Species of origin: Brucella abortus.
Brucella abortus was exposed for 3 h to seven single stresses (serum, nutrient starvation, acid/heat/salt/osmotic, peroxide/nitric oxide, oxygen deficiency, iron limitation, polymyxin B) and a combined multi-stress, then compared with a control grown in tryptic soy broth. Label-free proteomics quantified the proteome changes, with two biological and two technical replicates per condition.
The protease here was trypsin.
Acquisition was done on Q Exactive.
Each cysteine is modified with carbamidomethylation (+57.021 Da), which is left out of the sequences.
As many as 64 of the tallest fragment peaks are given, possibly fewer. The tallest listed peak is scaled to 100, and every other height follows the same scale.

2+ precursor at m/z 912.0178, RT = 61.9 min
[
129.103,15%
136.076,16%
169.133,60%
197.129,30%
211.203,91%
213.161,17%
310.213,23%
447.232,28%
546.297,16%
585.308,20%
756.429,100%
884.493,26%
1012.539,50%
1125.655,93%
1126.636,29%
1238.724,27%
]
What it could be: {"PVLQM(ox)ILQQPIVASNR": "secure, 99%"}
Formula: C80H139N23O23S
Calculated mass: 1822.0135 Da
Intensity explained: 76%
Backbone bonds with an ion: 9 of 15
Source protein: Small ribosomal subunit protein uS9 (rpsI, Q57DW2)
Residues: 70-85
Taxon: Brucella abortus
Peak labels: 169.133 is a2 | 197.129 is b2 | 213.161 is VL internal | 310.213 is b3 | 447.232 is y4 | 546.297 is y5 | 585.308 is b5 | 756.429 is y7 | 884.493 is y8 | 1012.539 is y9 | 1125.655 is y10 | 1238.724 is y11